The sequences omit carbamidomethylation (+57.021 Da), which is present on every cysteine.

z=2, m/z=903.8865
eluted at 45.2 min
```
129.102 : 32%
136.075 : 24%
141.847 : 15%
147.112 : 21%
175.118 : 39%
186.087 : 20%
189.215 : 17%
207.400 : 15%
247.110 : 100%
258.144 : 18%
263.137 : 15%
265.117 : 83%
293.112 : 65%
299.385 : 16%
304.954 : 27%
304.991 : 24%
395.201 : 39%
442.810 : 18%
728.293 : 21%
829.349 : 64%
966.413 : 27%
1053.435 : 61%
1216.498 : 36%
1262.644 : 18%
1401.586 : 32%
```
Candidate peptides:
1. EYINAYSHTMSDYGR [near certain, 99%]
PTMs: none
Elemental formula: C78H111N21O27S
Bond coverage: 9 of 14
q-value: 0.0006
Protein match: Syntaxin-18 (Stx18, Q8VDS8)
Observed mass: 1805.758 Da
Peak annotations: 136.075 is imm Y, 175.118 is y1, 186.087 is internal-NA, 265.117 is a2, 293.112 is b2, 395.201 is y3, 728.293 is y6, 829.349 is y7, 966.413 is y8, 1053.435 is y9, 1216.498 is y10, 1401.586 is y12

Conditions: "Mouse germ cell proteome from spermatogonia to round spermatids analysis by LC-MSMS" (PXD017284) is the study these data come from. organism=Mus musculus. Cleavage enzyme: trypsin. The spectra come from Q Exactive HF, and fragmentation was by HCD.